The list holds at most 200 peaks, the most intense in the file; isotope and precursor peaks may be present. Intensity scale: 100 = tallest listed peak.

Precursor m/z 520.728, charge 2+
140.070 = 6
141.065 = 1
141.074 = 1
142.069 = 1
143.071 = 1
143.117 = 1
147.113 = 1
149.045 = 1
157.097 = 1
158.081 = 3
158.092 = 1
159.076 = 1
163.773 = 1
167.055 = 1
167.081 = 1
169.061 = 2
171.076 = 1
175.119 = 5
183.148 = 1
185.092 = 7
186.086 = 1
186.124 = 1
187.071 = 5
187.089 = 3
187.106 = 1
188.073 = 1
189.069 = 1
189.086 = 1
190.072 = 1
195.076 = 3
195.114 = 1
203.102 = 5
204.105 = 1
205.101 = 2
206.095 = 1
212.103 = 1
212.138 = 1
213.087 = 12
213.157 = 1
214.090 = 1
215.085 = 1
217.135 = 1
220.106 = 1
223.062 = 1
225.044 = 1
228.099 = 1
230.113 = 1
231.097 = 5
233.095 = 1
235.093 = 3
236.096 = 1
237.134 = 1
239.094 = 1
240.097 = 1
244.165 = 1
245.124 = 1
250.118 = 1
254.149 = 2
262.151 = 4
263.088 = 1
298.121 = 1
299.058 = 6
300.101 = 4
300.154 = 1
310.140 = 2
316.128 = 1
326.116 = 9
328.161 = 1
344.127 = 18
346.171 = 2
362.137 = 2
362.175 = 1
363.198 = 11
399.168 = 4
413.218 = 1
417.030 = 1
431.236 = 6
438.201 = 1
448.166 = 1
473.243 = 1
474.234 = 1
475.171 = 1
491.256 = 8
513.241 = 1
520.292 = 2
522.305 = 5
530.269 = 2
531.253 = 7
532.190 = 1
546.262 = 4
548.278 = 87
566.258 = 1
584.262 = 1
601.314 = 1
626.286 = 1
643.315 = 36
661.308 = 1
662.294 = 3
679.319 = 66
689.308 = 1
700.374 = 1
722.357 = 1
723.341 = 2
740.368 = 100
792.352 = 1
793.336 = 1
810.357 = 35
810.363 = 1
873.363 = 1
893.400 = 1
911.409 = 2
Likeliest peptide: ETMMGQTSR, probability 99%
Formula: C39H69N13O16S2; Monoisotopic mass: 1039.4427 Da; Matched intensity: 56%; Bond coverage: 8 of 8; Precursor neutral mass: 1039.441 Da
Identified fragments: y1-NH3 = 158.092, int(TS-H2O) = 171.076, y1 = 175.119, int(GQ) = 186.086, int(MG) = 189.069, int(TS) = 189.086, a2 = 203.102, a2 iso1 = 204.105, int(TM-CO) = 205.101, int(QT-H2O) = 212.103, b2-H2O = 213.087, b2-H2O iso1 = 214.090, int(TM-H2O) = 215.085, int(QT) = 230.113, b2 = 231.097, int(TM) = 233.095, int(MM-CO) = 235.093, int(MM-CO) iso1 = 236.096, y2-NH3 = 245.124, y2 = 262.151, int(MM) = 263.088, b3-H2O = 344.127, y3-NH3 = 346.171, b3 = 362.137, y3 = 363.198, int(MMGQ) = 448.166, y4-H2O = 473.243, y4-NH3 = 474.234, b4-H2O = 475.171, y4 = 491.256, y5-H2O = 530.269, y5-NH3 = 531.253, b5-H2O = 532.190, y5 = 548.278, y6-H2O = 661.308, y6-NH3 = 662.294, y6 = 679.319, y7-H2O = 792.352, y7-NH3 = 793.336, y7 = 810.357, y8-H2O = 893.400, y8 = 911.409

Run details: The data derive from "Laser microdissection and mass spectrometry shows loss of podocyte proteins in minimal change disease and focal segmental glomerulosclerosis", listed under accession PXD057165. Material from Homo sapiens was analysed. Recorded for this sample: material: kidney glomeruli (laser-microdissected, FFPE biopsy); clinical group: membranous nephropathy. The proteins were cleaved with trypsin. What were the spectra measured on? Q Exactive.